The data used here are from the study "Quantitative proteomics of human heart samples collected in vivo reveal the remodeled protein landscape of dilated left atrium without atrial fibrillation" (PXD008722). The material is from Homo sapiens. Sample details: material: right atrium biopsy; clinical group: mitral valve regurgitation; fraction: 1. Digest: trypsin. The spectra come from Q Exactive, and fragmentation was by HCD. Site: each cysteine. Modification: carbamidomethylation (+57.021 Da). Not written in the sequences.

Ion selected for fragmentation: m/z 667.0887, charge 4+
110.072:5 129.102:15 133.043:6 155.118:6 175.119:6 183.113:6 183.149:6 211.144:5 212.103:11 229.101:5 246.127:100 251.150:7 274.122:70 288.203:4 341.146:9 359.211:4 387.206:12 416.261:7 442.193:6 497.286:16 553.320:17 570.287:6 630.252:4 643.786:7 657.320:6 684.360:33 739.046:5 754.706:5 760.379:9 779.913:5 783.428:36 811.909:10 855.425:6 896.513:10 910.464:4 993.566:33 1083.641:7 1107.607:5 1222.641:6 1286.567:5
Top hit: CIIPNETKSPGVM[Oxidation]DNPLVMHQLR
Certainty: 0.99
Modified residues: oxidation on M13 | Elemental formula: C113H189N33O35S3 | Calculated mass: 2664.3186 Da | Order taken from the database: C1-I2, P4-K8, P10-M13
Peak identities:
175.119: y_1+
288.203: y_2+
416.261: y_3+
553.320: y_4+
684.360: y_5+
783.428: y_6+
896.513: y_7+
993.566: y_8+
497.286: y_8++
1107.607: y_9+
1222.641: y_10+
811.909: y_14++
855.425: y_15++
760.379: y_20+++
274.122: b_2+
387.206: b_3+
779.913: y_14-CH4SO++
910.464: y_16-H2O++
133.043: a_1+
246.127: a_2+
359.211: a_3+
183.149: internal-IP-CO
211.144: internal-IP
212.103: internal-PN
341.146: internal-PNE
442.193: internal-PNET
570.287: internal-PNETK
630.252: internal-PGVM[Oxidation]DN
657.320: internal-PNETKS
110.072: imm(H)